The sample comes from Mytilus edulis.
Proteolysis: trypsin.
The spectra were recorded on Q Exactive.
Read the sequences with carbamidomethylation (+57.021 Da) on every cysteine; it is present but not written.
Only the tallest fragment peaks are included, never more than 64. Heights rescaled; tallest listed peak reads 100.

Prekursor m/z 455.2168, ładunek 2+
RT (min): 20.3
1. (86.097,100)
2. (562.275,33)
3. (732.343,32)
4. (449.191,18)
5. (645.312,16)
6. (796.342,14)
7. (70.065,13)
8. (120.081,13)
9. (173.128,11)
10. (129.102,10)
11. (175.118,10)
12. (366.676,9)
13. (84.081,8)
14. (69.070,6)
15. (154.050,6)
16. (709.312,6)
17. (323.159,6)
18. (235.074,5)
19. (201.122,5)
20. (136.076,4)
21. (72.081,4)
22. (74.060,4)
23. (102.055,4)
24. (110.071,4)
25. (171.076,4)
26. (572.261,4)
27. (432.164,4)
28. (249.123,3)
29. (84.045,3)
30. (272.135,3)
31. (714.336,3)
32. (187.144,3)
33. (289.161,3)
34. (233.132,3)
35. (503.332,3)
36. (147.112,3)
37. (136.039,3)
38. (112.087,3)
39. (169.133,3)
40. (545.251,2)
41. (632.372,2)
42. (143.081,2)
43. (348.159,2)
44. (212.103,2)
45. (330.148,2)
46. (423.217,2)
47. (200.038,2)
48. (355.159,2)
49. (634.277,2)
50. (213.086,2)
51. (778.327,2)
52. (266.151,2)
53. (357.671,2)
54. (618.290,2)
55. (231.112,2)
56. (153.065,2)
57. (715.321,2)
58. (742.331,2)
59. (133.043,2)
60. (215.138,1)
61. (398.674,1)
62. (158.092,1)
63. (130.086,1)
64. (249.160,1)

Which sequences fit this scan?
ISM[+15.9949]LCNR
ID confidence: confident
Not ruled out: none

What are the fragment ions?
{"175.118": "y1", "289.161": "y2", "449.191": "y3", "562.275": "y4", "709.312": "y5", "355.159": "y5^2+", "796.342": "y6", "398.674": "y6^2+", "201.122": "b2", "348.159": "b3", "158.092": "y1-NH3", "272.135": "y2-NH3", "432.164": "y3-NH3", "545.251": "y4-NH3", "645.312": "y5-CH4SO", "323.159": "y5-CH4SO^2+", "732.343": "y6-CH4SO", "778.327": "y6-H2O", "366.676": "y6-CH4SO^2+", "330.148": "b3-H2O", "173.128": "a2", "423.217": "parent-CH4SO^2+", "235.074": "int SM[+15.9949]", "86.097": "imm(L/I)", "112.087": "imm(R-NH3)", "133.043": "imm(C(cam))"}

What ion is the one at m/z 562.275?
The ion y4 gives the peak at m/z 562.275; it corresponds to the last 4 residues (LCNR), charge 1+.

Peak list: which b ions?
b2 and b3.